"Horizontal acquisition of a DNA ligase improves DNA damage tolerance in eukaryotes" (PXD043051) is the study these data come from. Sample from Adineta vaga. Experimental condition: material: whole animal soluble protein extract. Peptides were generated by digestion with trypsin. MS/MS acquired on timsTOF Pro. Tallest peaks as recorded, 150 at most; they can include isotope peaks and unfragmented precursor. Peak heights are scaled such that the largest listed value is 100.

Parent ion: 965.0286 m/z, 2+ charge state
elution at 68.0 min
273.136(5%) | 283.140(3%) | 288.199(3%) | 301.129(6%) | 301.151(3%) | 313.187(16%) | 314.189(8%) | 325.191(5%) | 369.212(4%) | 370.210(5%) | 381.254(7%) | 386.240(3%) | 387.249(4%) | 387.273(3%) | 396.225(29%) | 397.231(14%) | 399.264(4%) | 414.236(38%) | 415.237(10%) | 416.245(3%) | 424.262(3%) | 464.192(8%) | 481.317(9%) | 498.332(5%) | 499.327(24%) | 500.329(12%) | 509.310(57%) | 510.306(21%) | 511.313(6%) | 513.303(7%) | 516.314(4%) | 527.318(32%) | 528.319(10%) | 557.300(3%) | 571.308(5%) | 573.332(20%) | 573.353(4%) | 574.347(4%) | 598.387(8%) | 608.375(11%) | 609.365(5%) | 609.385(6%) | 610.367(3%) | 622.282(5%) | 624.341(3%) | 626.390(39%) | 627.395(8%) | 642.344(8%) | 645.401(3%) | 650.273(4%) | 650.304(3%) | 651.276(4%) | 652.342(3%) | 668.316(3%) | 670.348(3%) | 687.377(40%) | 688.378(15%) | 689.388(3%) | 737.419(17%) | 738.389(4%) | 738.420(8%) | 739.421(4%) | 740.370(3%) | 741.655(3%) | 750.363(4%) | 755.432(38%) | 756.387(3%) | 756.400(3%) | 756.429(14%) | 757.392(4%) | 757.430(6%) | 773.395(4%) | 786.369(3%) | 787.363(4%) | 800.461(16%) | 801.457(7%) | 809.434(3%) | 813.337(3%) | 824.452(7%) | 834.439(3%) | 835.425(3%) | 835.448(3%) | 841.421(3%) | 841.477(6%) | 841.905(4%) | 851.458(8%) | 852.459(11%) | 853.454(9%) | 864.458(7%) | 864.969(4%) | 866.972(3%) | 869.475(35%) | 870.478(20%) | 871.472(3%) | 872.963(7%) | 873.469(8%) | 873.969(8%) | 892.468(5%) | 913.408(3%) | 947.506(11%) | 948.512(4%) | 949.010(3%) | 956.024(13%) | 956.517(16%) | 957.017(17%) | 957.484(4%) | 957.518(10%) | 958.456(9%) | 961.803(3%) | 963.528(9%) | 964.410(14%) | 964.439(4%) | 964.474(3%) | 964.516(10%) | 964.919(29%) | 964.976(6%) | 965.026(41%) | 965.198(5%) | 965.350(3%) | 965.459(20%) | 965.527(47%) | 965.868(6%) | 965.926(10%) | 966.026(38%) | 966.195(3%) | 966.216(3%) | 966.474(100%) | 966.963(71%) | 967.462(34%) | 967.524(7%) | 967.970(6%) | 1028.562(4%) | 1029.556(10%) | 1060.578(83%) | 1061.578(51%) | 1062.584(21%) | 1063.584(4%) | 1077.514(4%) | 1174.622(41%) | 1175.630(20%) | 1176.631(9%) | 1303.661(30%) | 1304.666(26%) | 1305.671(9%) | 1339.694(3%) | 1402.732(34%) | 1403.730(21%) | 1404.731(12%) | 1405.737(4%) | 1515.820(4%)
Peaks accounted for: 288.199 (y2); 387.273 (y3); 516.314 (y4); 573.332 (y5); 687.377 (y6); 800.461 (y7); 1060.578 (y9); 1174.622 (y10); 1303.661 (y11); 652.342 (y11^2); 1402.732 (y12); 1515.820 (y13); 872.963 (y15^2); 313.187 (b3); 414.236 (b4); 527.318 (b5); 626.390 (b6); 755.432 (b7); 869.475 (b8); 670.348 (y6-NH3); 864.458 (y15-NH3^2); 396.225 (b4-H2O); 509.310 (b5-H2O); 608.375 (b6-H2O); 609.365 (b6-NH3); 737.419 (b7-H2O); 851.458 (b8-H2O); 1339.694 (b12-NH3); 386.240 (a4); 499.327 (a5); 841.477 (a8); 956.024 (prec-H2O^2); 965.026 (prec^2); 283.140 (int(AQT-H2O)); 301.151 (int(AQT)); 397.231 (b4-H2O isotope); 415.237 (b4 isotope); 416.245 (b4 2nd isotope); 500.329 (a5 isotope); 528.319 (b5 isotope); 610.367 (b6-NH3 isotope); 627.395 (b6 isotope); 688.378 (y6 isotope); 738.420 (b7-H2O isotope); 739.421 (b7-H2O 2nd isotope); 756.429 (b7 isotope); 757.430 (b7 2nd isotope); 801.457 (y7 isotope); 870.478 (b8 isotope); 873.469 (y15^2 isotope); 873.969 (y15^2 2nd isotope); 1061.578 (y9 isotope); 1062.584 (y9 2nd isotope); 1063.584 (y9 3rd isotope); 1175.630 (y10 isotope); 1176.631 (y10 2nd isotope); 1304.666 (y11 isotope); 1305.671 (y11 2nd isotope); 1403.730 (y12 isotope); 1404.731 (y12 2nd isotope); 1405.737 (y12 3rd isotope)
What it could be: {"LAQTIVENPYLNGEVIR": "almost certain, 99%"}
Modifications: none; Precursor error: +3.1 ppm; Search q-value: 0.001; Order not fixed by the main ion series: L1-A2, P9-Y10, I16-R17